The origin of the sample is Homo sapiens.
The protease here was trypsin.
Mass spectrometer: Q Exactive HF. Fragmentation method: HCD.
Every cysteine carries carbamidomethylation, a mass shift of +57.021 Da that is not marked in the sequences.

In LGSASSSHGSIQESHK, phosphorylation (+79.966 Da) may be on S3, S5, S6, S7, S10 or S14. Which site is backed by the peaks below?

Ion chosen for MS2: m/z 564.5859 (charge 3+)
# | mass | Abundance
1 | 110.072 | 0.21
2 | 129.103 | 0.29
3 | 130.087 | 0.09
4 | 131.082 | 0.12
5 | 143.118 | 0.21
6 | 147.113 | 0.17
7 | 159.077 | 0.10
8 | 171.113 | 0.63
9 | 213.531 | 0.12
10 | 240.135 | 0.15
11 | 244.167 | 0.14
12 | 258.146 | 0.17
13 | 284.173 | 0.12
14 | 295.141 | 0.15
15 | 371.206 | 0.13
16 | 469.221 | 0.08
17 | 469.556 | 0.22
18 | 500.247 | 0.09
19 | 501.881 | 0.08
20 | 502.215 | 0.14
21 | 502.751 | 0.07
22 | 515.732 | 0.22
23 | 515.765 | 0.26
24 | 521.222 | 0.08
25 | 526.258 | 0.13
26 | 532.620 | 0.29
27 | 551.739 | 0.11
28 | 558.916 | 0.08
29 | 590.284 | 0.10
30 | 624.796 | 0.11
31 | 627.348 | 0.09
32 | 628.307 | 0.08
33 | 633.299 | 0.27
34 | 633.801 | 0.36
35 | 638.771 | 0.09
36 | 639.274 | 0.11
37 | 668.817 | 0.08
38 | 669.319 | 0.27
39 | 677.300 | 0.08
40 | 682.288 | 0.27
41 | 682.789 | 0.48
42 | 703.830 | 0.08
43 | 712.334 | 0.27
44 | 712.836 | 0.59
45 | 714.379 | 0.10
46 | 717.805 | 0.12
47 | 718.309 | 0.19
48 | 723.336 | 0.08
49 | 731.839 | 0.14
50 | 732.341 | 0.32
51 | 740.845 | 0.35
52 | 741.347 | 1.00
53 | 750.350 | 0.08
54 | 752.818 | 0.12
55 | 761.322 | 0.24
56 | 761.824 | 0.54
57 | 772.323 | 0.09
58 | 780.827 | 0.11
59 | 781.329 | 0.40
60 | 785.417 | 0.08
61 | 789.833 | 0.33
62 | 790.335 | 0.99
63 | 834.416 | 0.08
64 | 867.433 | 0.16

Agreement with y(9)^2+ at 551.739 and b(7) at 590.284 is found for S10 but not for S7. Placement on S10 fits y(9)^2+ at 551.739 and b(7) at 590.284; placement on S6 does not. The ions y(3) at 371.206, y(4) at 500.247 and y(5) at 628.307 fit S10 and not S14. The residue carrying it is S10: LGSASSSHGS[+79.9663]IQESHK.

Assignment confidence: near certain, 99%
Labelled peaks: 171.113 b(2), 633.801 y(12)-H3PO4^2+ 13C, 740.845 y(15)-H3PO4^2+, 789.833 y(15)^2+, 129.103 y(1)-H2O, 633.299 y(12)-H3PO4^2+, 682.288 y(12)^2+, 712.334 y(14)-H3PO4^2+, 761.322 y(14)^2+, 143.118 a(2), 110.072 immonium H, 718.309 y(13)^2+ 13C, 258.146 b(3), 147.113 y(1), 867.433 y(8)-H3PO4, 240.135 b(3)-H2O, 371.206 y(3), 717.805 y(13)^2+, 284.173 y(2), 780.827 y(15)-H2O^2+, 639.274 y(11)^2+ 13C, 551.739 y(9)^2+, 590.284 b(7), 130.087 y(1)-NH3, 500.247 y(4), 638.771 y(11)^2+, 668.817 y(13)-H3PO4^2+, 628.307 y(5), 558.916 parent-NH3^3+, 502.751 y(9)-H3PO4^2+